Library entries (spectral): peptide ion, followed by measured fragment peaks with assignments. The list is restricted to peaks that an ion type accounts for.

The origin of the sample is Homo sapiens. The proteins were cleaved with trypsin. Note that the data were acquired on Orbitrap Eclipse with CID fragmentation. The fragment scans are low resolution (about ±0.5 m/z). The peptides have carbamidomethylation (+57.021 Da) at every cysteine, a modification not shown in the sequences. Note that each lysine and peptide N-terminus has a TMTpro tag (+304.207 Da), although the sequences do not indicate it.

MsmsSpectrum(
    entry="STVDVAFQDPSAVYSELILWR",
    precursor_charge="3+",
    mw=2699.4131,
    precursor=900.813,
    peaks=[(361.2, 18, "y2"), (474.3, 35, "y3"), (564.4, 19, "a3"), (587.4, 14, "y4"), (700.5, 10, "y5"), (707.4, 8, "b4"), (717.6, 29, "y12++ or b11-H2O++"), (775.1, 10, "y13++"), (806.5, 14, "b5"), (807.5, 8, "b5 M+1"), (811.6, 38, "b13++"), (839.1, 8, "y14++"), (877.5, 29, "b6"), (878.5, 16, "b6 M+1"), (916.5, 8, "y7"), (992.2, 11, "b16-H2O++"), (1024.6, 13, "b7"), (1057.7, 45, "b17++"), (1079.7, 25, "y8"), (1080.6, 10, "y8 M+1"), (1114.3, 100, "b18++"), (1152.7, 21, "b8"), (1153.6, 9, "b8 M+1"), (1170.9, 74, "b19++"), (1178.7, 10, "y9"), (1179.7, 8, "y9 M+1"), (1263.9, 86, "b20++"), (1267.6, 20, "b9"), (1268.7, 8, "b9 M+1"), (1433.8, 12, "y12"), (1434.8, 8, "y12 M+1")]
)
Probability correct: 99%